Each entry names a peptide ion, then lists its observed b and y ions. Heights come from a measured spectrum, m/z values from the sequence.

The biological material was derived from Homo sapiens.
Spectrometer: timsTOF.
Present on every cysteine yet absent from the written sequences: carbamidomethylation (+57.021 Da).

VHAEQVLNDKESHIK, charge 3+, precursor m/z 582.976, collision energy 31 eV
- 237.135 | 503 [b2+];
- 260.197 | 460 [y2+];
- 308.172 | 625 [b3+];
- 371.216 | 747 [y6++];
- 428.730 | 999 [y7++];
- 437.214 | 604 [b4+];
- 484.288 | 676 [y4+];
- 542.293 | 726 [y9++];
- 565.273 | 704 [b5+];
- 591.828 | 539 [y10++];
- 613.330 | 611 [y5+];
- 655.857 | 439 [y11++];
- 664.341 | 481 [b6+];
- 720.378 | 568 [y12++];
- 741.425 | 338 [y6+];
- 744.365 | 453 [b13++];
- 755.897 | 402 [y13++];
- 777.425 | 460 [b7+];
- 800.908 | 481 [b14++];
- 824.426 | 395 [y14++];
- 856.452 | 417 [y7+];
- 891.468 | 158 [b8+];
- 970.495 | 446 [y8+];
- 1006.495 | 453 [b9+];
- 1083.579 | 481 [y9+]

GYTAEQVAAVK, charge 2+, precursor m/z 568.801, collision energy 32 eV
- 317.218 | 810 [y3+];
- 322.140 | 356 [b3+];
- 388.255 | 573 [y4+];
- 393.177 | 580 [b4+];
- 487.324 | 978 [y5+];
- 615.382 | 999 [y6+];
- 744.425 | 818 [y7+];
- 749.346 | 629 [b7+];
- 815.462 | 517 [y8+];
- 916.510 | 636 [y9+]

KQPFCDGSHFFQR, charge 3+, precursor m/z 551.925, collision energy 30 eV
- 257.161 | 557 [b2+];
- 303.178 | 435 [y2+];
- 411.206 | 727 [y6++];
- 439.717 | 367 [y7++];
- 450.246 | 496 [y3+];
- 501.282 | 156 [b4+];
- 577.246 | 306 [y9++];
- 597.314 | 61 [y4+];
- 650.780 | 999 [y10++];
- 699.306 | 856 [y11++];
- 734.373 | 455 [y5+];
- 821.405 | 68 [y6+];
- 878.427 | 890 [y7+];
- 993.454 | 442 [y8+];
- 1153.484 | 265 [y9+]

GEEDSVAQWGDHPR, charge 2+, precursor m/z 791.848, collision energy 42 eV
- 272.172 | 868 [y2+];
- 409.231 | 811 [y3+];
- 431.141 | 573 [b4+];
- 518.173 | 720 [b5+];
- 524.258 | 164 [y4+];
- 581.279 | 909 [y5+];
- 617.241 | 524 [b6+];
- 688.278 | 336 [b7+];
- 767.358 | 753 [y6+];
- 816.337 | 319 [b8+];
- 895.417 | 401 [y7+];
- 966.454 | 328 [y8+];
- 1002.416 | 500 [b9+];
- 1065.522 | 622 [y9+];
- 1152.554 | 303 [y10+];
- 1311.524 | 999 [b12+]

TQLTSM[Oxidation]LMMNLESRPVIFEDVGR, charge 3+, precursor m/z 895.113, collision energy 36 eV
- 230.114 | 621 [b2+];
- 331.209 | 250 [y3+];
- 343.198 | 999 [b3+];
- 444.245 | 514 [b4+];
- 678.313 | 478 [b6+];
- 758.910 | 557 [y13++];
- 815.931 | 571 [y14++];
- 881.451 | 535 [y15++];
- 946.971 | 578 [y16++];
- 981.496 | 414 [b17++];
- 1003.514 | 500 [y17++];
- 1077.031 | 428 [y18++];
- 1120.547 | 300 [y19++];
- 1171.071 | 492 [y20++];
- 1496.679 | 400 [b13+]

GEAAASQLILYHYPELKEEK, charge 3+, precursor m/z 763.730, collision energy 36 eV
- 258.108 | 383 [b3+];
- 276.155 | 319 [y2+];
- 329.146 | 605 [b4+];
- 400.183 | 227 [b5+];
- 405.198 | 59 [y3+];
- 487.215 | 410 [b6+];
- 518.271 | 254 [y8++];
- 533.293 | 113 [y4+];
- 586.801 | 524 [y9++];
- 668.333 | 535 [y10++];
- 724.875 | 464 [y11++];
- 775.420 | 200 [y6+];
- 781.417 | 524 [y12++];
- 837.959 | 319 [y13++];
- 841.441 | 49 [b9+];
- 872.472 | 443 [y7+];
- 901.988 | 335 [y14++];
- 945.504 | 356 [y15++];
- 954.525 | 437 [b10+];
- 981.023 | 713 [y16++];
- 1007.518 | 373 [b18++];
- 1016.541 | 248 [y17++];
- 1035.536 | 211 [y8+];
- 1052.060 | 999 [y18++];
- 1072.039 | 383 [b19++];
- 1172.595 | 254 [y9+]

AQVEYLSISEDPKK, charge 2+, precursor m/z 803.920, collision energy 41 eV
- 275.208 | 519 [y2+];
- 299.171 | 420 [b3+];
- 372.261 | 999 [y3+];
- 428.214 | 515 [b4+];
- 591.277 | 200 [b5+];
- 616.330 | 170 [y5+];
- 703.362 | 255 [y6+];
- 704.361 | 709 [b6+];
- 791.393 | 245 [b7+];
- 816.446 | 380 [y7+];
- 903.478 | 490 [y8+];
- 904.477 | 190 [b8+];
- 1016.562 | 310 [y9+];
- 1120.552 | 320 [b10+];
- 1179.626 | 260 [y10+];
- 1308.668 | 285 [y11+];
- 1407.737 | 405 [y12+]

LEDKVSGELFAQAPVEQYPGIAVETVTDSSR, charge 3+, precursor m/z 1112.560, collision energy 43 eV
- 565.258 | 404 [y5+];
- 664.326 | 563 [y6+];
- 666.344 | 626 [y13++];
- 672.356 | 468 [b6+];
- 694.856 | 959 [b13++];
- 858.420 | 523 [b8+];
- 894.416 | 563 [y8+];
- 971.504 | 333 [b9+];
- 974.487 | 246 [y18++];
- 993.485 | 71 [y9+];
- 1002.999 | 516 [b18++];
- 1051.526 | 563 [b19++];
- 1064.522 | 428 [y10+];
- 1118.573 | 206 [b10+];
- 1136.578 | 999 [b21++];
- 1189.610 | 420 [b11+];
- 1317.668 | 270 [b12+];
- 1331.680 | 380 [y13+];
- 1388.706 | 246 [b13+]